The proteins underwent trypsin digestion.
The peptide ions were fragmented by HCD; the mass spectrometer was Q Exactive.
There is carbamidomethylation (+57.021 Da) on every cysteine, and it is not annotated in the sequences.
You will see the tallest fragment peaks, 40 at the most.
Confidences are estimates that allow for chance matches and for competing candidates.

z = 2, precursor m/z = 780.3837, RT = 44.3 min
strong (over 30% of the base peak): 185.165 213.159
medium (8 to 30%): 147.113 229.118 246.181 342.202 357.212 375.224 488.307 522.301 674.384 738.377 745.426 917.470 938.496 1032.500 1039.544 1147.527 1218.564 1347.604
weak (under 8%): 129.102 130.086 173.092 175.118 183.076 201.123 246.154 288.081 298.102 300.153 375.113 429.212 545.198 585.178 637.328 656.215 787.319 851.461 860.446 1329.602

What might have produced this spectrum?
1) IVEADN(+0.98)GDAWLEVK - 99%

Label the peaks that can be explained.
{"y1-H2O": 129.102, "y1-NH3": 130.086, "y1": 147.113, "a2": 185.165, "internal VE-CO": 201.123, "b2": 213.159, "internal VE": 229.118, "y2": 246.181, "internal DN(+0.98)G": 288.081, "internal VEA": 300.153, "b3": 342.202, "y3-H2O": 357.212, "y3": 375.224, "internal WLE": 429.212, "y4": 488.307, "y5": 674.384, "y6": 745.426, "y7": 860.446, "y8": 917.470, "y9": 1032.500, "y10": 1147.527, "y11": 1218.564, "y12-H2O": 1329.602, "y12": 1347.604}

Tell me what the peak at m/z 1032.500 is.
Ion: y9. m/z: 1032.500. Corresponds to the last 9 residues (NGDAWLEVK), charge 1+.

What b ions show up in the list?
b2 and b3.

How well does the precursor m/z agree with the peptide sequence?
The computed m/z is 780.3830; the error is therefore +0.9 ppm.